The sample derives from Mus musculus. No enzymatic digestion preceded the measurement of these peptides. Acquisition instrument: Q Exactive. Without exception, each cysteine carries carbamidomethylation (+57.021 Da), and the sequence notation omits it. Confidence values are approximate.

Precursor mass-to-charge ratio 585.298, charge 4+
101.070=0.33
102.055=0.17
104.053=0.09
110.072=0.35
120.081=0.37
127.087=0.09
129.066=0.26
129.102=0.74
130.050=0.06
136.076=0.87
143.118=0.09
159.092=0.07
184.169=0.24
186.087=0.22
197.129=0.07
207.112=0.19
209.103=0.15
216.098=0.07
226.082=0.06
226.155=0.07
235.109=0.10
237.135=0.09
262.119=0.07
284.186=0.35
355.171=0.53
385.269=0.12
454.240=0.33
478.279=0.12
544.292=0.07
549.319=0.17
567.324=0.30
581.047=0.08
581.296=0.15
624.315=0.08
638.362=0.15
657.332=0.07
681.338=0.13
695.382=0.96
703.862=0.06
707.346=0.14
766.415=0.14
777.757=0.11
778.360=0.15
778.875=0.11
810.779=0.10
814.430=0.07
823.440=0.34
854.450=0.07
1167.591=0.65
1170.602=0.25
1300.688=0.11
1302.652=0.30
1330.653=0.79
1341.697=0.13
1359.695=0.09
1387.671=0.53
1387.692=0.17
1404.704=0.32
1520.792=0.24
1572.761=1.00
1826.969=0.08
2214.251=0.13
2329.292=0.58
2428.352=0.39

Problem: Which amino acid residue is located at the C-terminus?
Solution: Q (glutamine).

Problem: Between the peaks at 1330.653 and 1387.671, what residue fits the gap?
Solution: Gap 57.018: glycine (G), residue mass 57.021.

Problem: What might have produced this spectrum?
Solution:
1. YAKNFGPKGFGYGQGAGALVHAQ | 99%

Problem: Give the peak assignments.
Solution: 101.07 (Q immonium), 110.07 (H immonium), 120.08 (F immonium), 129.07 (y(1)-H2O), 130.05 (y(1)-NH3), 136.08 (Y immonium), 186.09 (internal GQ), 207.11 (a(2)), 209.10 (internal HA), 226.16 (internal PK), 235.11 (b(2)), 237.14 (internal VH), 262.12 (internal NF), 355.17 (y(3)), 454.24 (y(4)), 567.32 (y(5)), 581.05 (precursor-NH3^4+), 581.30 (precursor-NH3^4+ isotope), 624.32 (b(5)), 638.36 (y(6)), 681.34 (b(6)), 695.38 (y(7)), 766.42 (y(8)), 778.36 (b(15)-NH3^2+), 823.44 (y(9)), 1167.59 (b(11)), 1302.65 (a(12)), 1330.65 (b(12)), 1387.67 (b(13)), 1572.76 (b(15))

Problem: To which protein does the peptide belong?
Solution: Cysteine and glycine-rich protein 2 (Csrp2, P97314), residues 171 to 193 (shared; other genes: 1).

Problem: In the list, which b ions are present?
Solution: b2, b5, b6, b11, b12, b13 and b15.